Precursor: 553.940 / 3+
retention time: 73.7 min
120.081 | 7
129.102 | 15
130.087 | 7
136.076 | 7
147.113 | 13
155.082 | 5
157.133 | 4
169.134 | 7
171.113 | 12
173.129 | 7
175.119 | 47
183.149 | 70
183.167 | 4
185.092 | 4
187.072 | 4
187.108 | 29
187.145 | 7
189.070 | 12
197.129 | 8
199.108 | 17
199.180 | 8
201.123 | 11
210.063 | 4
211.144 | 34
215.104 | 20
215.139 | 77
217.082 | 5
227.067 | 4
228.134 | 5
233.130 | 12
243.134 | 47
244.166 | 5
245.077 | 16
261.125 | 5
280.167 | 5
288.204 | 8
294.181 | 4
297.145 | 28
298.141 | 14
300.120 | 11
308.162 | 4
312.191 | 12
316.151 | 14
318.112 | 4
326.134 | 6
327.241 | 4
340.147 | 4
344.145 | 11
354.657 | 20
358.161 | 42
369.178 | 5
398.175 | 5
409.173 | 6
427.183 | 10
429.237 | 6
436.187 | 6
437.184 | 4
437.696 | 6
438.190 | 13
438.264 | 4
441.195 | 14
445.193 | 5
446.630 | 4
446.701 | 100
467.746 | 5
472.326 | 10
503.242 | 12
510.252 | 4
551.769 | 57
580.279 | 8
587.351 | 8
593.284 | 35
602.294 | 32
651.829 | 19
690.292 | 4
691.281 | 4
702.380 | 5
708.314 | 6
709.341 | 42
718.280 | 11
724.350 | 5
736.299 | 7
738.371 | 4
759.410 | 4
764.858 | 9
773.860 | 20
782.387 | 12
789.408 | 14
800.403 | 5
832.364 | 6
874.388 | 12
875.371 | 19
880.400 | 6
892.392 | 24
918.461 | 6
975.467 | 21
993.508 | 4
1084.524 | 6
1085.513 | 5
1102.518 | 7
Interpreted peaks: none
Top hit: no peptide assigned

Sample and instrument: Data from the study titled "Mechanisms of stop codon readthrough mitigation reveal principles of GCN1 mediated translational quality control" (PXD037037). Species in the dataset: Caenorhabditis elegans and Homo sapiens. Proteolysis was carried out with trypsin. MS instrument: Q Exactive HF | fragmentation: HCD.